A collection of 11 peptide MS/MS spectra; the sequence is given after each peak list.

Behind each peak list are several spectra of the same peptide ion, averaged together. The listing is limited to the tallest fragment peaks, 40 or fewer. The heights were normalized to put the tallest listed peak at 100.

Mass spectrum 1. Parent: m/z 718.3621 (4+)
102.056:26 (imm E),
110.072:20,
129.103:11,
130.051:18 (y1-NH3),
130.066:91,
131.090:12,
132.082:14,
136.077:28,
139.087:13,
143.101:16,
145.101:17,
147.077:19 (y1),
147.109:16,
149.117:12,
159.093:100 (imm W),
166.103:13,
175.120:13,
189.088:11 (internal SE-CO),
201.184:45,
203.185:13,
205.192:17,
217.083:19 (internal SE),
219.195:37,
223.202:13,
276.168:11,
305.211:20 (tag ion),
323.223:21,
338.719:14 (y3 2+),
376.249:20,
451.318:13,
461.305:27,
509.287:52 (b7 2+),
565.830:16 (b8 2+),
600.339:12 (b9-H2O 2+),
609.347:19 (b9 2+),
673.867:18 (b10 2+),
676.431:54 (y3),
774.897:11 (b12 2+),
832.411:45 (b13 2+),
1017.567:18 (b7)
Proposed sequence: (itraq8)-RIPSSGDLSESDDWSEEPK(itraq8)Q (probable, 90%)

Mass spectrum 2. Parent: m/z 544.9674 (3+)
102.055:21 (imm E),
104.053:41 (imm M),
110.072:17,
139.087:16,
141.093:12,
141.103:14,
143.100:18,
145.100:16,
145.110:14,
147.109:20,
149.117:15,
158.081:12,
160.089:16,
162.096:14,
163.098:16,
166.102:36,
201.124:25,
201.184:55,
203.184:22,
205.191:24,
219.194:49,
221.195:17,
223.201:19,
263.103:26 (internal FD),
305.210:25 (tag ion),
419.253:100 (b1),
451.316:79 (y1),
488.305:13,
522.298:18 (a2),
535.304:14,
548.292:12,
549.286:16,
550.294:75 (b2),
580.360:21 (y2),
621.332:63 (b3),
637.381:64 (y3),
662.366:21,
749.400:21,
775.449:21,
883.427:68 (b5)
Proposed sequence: (itraq8)-NMAFDLGEK(itraq8) (secure, 99%)

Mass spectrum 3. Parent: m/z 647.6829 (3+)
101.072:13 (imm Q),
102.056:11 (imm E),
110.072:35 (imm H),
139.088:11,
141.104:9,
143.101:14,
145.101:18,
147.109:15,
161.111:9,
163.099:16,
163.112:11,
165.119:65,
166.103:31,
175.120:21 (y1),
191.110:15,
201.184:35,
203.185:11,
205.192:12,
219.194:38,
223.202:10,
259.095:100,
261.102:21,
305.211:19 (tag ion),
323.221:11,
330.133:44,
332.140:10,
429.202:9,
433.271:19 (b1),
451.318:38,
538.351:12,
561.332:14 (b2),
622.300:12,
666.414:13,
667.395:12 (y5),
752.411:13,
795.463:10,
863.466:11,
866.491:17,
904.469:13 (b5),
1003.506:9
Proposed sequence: (itraq8)-QQLN(deam)DVAEAHELLR (probable, 90%)

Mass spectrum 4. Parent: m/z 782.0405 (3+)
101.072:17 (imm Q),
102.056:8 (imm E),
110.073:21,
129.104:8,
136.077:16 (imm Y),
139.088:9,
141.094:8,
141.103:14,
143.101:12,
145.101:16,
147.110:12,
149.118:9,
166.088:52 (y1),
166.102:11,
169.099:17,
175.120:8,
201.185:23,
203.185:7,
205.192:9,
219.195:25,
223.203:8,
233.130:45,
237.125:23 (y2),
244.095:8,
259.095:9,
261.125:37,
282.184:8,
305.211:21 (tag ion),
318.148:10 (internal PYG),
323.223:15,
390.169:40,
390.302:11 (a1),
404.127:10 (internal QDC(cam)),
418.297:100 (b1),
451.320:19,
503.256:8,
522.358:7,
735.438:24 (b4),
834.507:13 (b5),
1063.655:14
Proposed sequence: (itraq8)-LPYGVQADEQDC(cam)QDAIAF (probable, 90%)

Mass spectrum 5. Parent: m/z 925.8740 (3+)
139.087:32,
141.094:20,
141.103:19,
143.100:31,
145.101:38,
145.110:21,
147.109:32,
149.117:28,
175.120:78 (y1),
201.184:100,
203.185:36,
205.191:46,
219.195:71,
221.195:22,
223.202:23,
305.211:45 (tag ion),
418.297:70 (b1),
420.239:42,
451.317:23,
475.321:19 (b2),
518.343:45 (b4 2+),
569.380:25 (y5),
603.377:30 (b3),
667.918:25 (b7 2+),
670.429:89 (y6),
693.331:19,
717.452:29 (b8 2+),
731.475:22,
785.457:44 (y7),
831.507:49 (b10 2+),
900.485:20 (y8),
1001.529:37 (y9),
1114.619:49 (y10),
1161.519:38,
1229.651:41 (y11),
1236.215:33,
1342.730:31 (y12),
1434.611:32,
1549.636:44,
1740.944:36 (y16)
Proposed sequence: (itraq8)-LGQK(itraq8)PTTVIDLTDDTPVVVR (secure, 99%)

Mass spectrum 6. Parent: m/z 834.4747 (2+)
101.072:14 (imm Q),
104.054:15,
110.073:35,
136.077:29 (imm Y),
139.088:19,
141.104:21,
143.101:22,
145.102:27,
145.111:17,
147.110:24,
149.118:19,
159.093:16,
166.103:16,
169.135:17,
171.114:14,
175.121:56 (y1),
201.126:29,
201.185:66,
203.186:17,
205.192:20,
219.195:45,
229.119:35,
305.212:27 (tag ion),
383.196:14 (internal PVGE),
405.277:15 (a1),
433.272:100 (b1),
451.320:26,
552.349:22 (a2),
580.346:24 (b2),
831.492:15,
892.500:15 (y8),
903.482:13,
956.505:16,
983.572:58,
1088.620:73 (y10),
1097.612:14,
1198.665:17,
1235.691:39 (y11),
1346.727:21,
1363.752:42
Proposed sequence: (itraq8)-QFPVGEIYALAR (probable, 90%)

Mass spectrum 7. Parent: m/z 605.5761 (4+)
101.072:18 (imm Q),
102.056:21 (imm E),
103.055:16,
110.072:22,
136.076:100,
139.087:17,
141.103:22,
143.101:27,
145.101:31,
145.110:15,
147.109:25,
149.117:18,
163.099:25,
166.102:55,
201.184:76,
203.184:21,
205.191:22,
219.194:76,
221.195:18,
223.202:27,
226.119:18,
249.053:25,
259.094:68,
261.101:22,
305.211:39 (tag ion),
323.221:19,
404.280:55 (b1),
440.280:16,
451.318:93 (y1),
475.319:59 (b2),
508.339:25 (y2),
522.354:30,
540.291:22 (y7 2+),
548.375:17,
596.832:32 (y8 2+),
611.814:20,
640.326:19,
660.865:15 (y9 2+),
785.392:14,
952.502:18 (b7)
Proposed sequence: (itraq8)-VAFSGGEFQLNADRDGK(itraq8) (secure, 99%)

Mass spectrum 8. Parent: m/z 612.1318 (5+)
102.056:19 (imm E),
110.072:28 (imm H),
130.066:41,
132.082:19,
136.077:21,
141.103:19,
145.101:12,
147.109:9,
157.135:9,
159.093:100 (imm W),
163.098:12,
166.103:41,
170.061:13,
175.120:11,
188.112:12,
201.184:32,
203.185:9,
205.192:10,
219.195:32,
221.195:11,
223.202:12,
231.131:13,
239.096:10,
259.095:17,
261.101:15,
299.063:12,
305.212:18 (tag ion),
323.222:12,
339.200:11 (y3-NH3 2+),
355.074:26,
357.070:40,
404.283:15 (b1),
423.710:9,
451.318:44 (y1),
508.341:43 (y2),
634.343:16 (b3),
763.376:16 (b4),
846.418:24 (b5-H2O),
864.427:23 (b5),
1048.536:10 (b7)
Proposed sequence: (itraq8)-VDDETLALWDAPVHTPALNWGK(itraq8) (probable, 90%)

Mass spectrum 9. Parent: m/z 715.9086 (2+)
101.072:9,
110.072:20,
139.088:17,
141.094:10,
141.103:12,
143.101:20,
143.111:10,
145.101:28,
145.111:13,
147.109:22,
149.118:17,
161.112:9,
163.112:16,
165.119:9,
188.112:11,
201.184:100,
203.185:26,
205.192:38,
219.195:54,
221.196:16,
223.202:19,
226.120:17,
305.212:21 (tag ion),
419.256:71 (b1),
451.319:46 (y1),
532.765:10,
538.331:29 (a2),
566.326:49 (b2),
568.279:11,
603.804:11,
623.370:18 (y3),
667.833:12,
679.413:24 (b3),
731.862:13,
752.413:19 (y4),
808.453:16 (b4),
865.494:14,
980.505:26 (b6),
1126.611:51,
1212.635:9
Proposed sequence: (itraq8)-NFIEGDK(itraq8) (secure, 99%)

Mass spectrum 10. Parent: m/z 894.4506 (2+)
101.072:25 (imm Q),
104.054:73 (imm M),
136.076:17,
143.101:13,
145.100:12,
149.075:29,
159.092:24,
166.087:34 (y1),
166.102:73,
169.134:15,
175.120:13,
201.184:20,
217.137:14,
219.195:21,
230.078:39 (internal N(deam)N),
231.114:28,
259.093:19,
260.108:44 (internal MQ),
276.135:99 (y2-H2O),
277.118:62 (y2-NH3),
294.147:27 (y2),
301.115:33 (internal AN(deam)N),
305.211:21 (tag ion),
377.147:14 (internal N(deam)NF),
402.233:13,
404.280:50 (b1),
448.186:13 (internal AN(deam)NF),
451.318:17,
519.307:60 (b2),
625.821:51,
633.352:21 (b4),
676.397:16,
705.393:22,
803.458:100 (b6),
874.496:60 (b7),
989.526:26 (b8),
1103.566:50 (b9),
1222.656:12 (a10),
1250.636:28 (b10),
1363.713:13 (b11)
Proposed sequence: (itraq8)-VDGGAVAN(deam)NFLMQF (probable, 90%); or (itraq8)-VDGGAVANN(deam)FLMQF (outside chance, 5%)

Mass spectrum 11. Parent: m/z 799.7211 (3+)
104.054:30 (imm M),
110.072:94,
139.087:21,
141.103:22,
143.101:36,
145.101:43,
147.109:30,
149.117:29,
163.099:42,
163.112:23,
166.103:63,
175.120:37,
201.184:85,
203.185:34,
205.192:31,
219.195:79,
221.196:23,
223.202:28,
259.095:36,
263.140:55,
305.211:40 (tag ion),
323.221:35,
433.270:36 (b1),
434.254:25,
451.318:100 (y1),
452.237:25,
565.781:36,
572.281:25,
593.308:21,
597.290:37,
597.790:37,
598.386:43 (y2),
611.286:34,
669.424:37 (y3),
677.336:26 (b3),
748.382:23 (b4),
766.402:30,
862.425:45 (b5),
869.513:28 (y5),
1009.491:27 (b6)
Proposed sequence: (itraq8)-QEDANFSN(deam)N(deam)AMAEAFK(itraq8) (secure, 99%)

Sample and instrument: In terms of species, the sample is from Escherichia coli. The peptide ions were fragmented by HCD.